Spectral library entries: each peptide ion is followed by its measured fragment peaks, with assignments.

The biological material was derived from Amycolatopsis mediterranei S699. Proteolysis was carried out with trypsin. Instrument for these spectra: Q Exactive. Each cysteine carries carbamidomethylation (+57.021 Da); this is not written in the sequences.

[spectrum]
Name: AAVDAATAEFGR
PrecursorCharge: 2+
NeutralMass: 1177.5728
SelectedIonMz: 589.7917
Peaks
937.432 [1.00] <y9>
751.372 [0.73] <y7>
680.335 [0.69] <y6>
86.097 [0.54]
822.408 [0.49] <y8>
178.053 [0.47]
143.081 [0.37] <b2>
173.128 [0.29]
579.288 [0.29] <y5>
175.119 [0.29] <y1>
115.087 [0.29] <a2>
120.081 [0.23] <imm F>
143.118 [0.18] <int. AV-CO>
215.102 [0.17] <int. VD>
357.176 [0.17] <b4>
110.071 [0.17]
197.128 [0.17]
286.143 [0.16]
329.144 [0.16]
932.487 [0.16]
242.149 [0.16] <b3>
687.373 [0.15]
977.489 [0.15]
129.102 [0.15]
258.108 [0.14] <int. DAA>
1036.496 [0.13] <y10>
379.210 [0.13] <y3>
201.123 [0.13]
136.076 [0.13]
171.112 [0.12] <int. AV>
508.248 [0.12] <y4>
824.432 [0.12]
219.149 [0.11]
861.444 [0.11]
691.333 [0.11]
187.071 [0.10] <int. DA>
84.081 [0.10]
185.164 [0.10]
232.140 [0.10] <y2>
169.097 [0.10]
147.112 [0.10]
616.335 [0.10]
400.181 [0.10]
130.065 [0.09]
580.828 [0.09]
428.211 [0.08] <b5>
84.045 [0.08] <imm E-H2O>
173.093 [0.08] <int. AT>
101.071 [0.07]
247.144 [0.07]
130.086 [0.07]
412.724 [0.05]
804.402 [0.05] <y8-H2O>
503.255 [0.05]
383.192 [0.05]
199.180 [0.05]
102.055 [0.04] <imm E>
187.108 [0.04] <int. VD-CO>
919.415 [0.04]
658.322 [0.04]
314.111 [0.04]
303.176 [0.04]
191.117 [0.04]
158.092 [0.04] <y1-NH3>
Confidence: 0.99

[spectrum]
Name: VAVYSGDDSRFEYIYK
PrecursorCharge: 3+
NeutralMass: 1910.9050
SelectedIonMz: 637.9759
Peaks
171.113 [1.00] <b2>
136.076 [0.84] <imm Y>
143.118 [0.77] <a2>
822.374 [0.75]
310.176 [0.64] <y2>
740.842 [0.58]
871.909 [0.48]
147.113 [0.37] <y1>
235.143 [0.30] <int. VY-CO>
821.872 [0.28] <y13++>
740.342 [0.27] <y12++>
907.426 [0.23]
1334.574 [0.23]
270.181 [0.16] <b3>
1057.421 [0.15]
871.411 [0.15] <y14++>
1333.564 [0.13]
916.481 [0.12]
225.160 [0.11]
1171.512 [0.11]
697.324 [0.10] <y11++ M+1>
1170.502 [0.09]
1221.494 [0.09]
292.166 [0.09] <y2-H2O>
1220.475 [0.09]
263.139 [0.09] <int. VY>
1306.566 [0.09]
553.789 [0.08] <y8++ M+1>
696.823 [0.08] <y11++>
1106.564 [0.08]
1433.645 [0.08]
553.287 [0.08] <y8++>
423.260 [0.07] <y3>
586.325 [0.07] <y4>
1319.548 [0.07]
1480.654 [0.07]
1497.629 [0.07]
813.365 [0.07] <y13-NH3++>
1143.499 [0.06]
1305.589 [0.06]
1432.644 [0.06]
251.101 [0.04] <int. YS>
1479.647 [0.04]
1405.636 [0.03]
175.120 [0.03]
906.930 [0.03] <y15++>
178.053 [0.03]
894.348 [0.03]
310.214 [0.03]
210.025 [0.03]
333.158 [0.03]
1391.573 [0.03]
1596.698 [0.03]
249.160 [0.03]
223.109 [0.03] <int. YS-CO>
316.114 [0.03]
1392.606 [0.02]
653.783 [0.02]
375.113 [0.02] <int. SGDD>
1105.539 [0.02]
796.388 [0.02]
1157.489 [0.02]
159.077 [0.02]
610.796 [0.02] <y9++>
Confidence: 0.99

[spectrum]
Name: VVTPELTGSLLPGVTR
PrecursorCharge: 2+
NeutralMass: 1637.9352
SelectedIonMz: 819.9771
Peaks
808.415 [1.00]
921.498 [0.71]
1068.570 [0.67]
529.307 [0.62] <y5>
1001.574 [0.62]
1340.759 [0.50]
1000.583 [0.43] <y10>
721.393 [0.43]
243.134 [0.43]
900.529 [0.42]
888.011 [0.42]
199.143 [0.42] <b2>
227.102 [0.42]
215.139 [0.35]
899.530 [0.35] <y9>
1139.608 [0.31]
1114.670 [0.28]
670.883 [0.28]
171.149 [0.28] <a2>
259.094 [0.24]
340.187 [0.23] <int. PEL>
642.391 [0.22] <y6>
1045.560 [0.21]
372.176 [0.20]
507.252 [0.20]
1096.077 [0.19]
199.108 [0.17]
1397.667 [0.17]
330.129 [0.15]
620.332 [0.15]
300.191 [0.14] <b3>
328.149 [0.13] <int. TPE>
1339.748 [0.13] <y13>
1113.652 [0.13] <y11>
459.173 [0.12]
843.509 [0.12]
441.160 [0.12]
661.880 [0.12]
756.473 [0.12]
441.229 [0.10]
1243.691 [0.08]
572.257 [0.07]
1441.796 [0.07]
571.355 [0.07]
1268.648 [0.07]
175.119 [0.06] <y1>
670.381 [0.06] <y13++>
388.134 [0.06]
842.506 [0.06] <y8>
1017.047 [0.06]
1269.621 [0.06]
406.201 [0.06]
952.521 [0.06]
423.220 [0.05]
719.324 [0.05]
501.220 [0.05]
755.474 [0.05] <y7>
812.445 [0.05]
712.387 [0.05] <y14-NH3++>
241.081 [0.05]
1115.658 [0.05]
312.119 [0.05]
201.087 [0.05]
1141.602 [0.04]
Confidence: 0.99

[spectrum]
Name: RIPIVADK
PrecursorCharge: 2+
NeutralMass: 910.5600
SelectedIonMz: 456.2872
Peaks
147.113 [1.00] <y1>
72.081 [0.71] <imm V>
129.102 [0.69] <y1-H2O>
480.329 [0.66] <b4>
84.081 [0.61] <imm K-NH3>
130.086 [0.58] <y1-NH3>
86.097 [0.58] <imm L/I>
765.460 [0.57] <b7>
579.398 [0.55] <b5>
262.139 [0.51] <y2>
650.435 [0.46] <b6>
207.699 [0.41]
70.066 [0.37] <imm P>
551.403 [0.32] <a5>
622.442 [0.30] <a6>
333.176 [0.26] <y3>
197.128 [0.20]
154.086 [0.18]
270.190 [0.18] <b2>
226.119 [0.15]
172.097 [0.09]
452.329 [0.08]
157.108 [0.07]
244.128 [0.06] <y2-H2O>
178.053 [0.06]
175.119 [0.06]
783.465 [0.06]
676.376 [0.06]
115.123 [0.06]
210.024 [0.06]
110.072 [0.05]
88.039 [0.05] <imm D>
518.307 [0.05]
209.092 [0.05]
288.192 [0.05]
386.252 [0.05]
303.646 [0.05]
209.140 [0.05]
273.277 [0.05]
112.087 [0.05] <imm R-NH3>
Confidence: 0.99

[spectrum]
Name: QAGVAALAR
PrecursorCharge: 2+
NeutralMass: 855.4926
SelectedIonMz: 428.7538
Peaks
86.097 [1.00] <imm L/I>
501.313 [0.98] <y5>
72.081 [0.74] <imm V>
215.139 [0.65]
657.404 [0.55] <y7>
419.747 [0.50] <precursor-H2O++>
129.102 [0.48]
615.337 [0.45]
154.097 [0.31]
70.066 [0.31]
84.045 [0.30] <imm Q-NH3>
175.119 [0.30] <y1>
311.170 [0.30]
182.092 [0.24] <b2-H2O>
243.133 [0.22]
172.108 [0.19] <a2>
155.081 [0.19]
614.360 [0.19]
307.684 [0.16]
339.166 [0.15] <b4-NH3>
308.169 [0.15]
359.239 [0.15] <y3>
101.071 [0.15] <a1>
84.081 [0.14]
389.239 [0.14]
200.103 [0.13] <b2>
227.102 [0.13]
102.055 [0.13]
246.156 [0.12] <y2>
110.071 [0.11]
183.077 [0.10] <b2-NH3>
229.129 [0.09] <a3>
197.128 [0.09]
147.112 [0.09]
728.438 [0.09] <y8>
120.081 [0.09]
340.187 [0.08]
141.102 [0.08]
600.385 [0.08] <y6>
517.308 [0.08]
410.202 [0.08] <b5-NH3>
239.114 [0.07] <b3-H2O>
83.061 [0.07]
446.271 [0.07]
338.180 [0.07] <b4-H2O>
169.097 [0.06]
469.230 [0.06]
416.259 [0.06]
574.281 [0.06]
158.092 [0.06] <y1-NH3>
480.255 [0.05] <b6-H2O>
310.188 [0.05]
130.086 [0.05]
586.285 [0.05]
129.066 [0.05] <int. AG>
299.171 [0.05] <int. AGVA>
208.067 [0.05]
256.165 [0.05] <int. AAL>
228.134 [0.04] <int. AGV>
672.399 [0.04]
143.118 [0.04]
410.741 [0.04]
257.124 [0.04] <b3>
177.102 [0.04]
Confidence: 0.99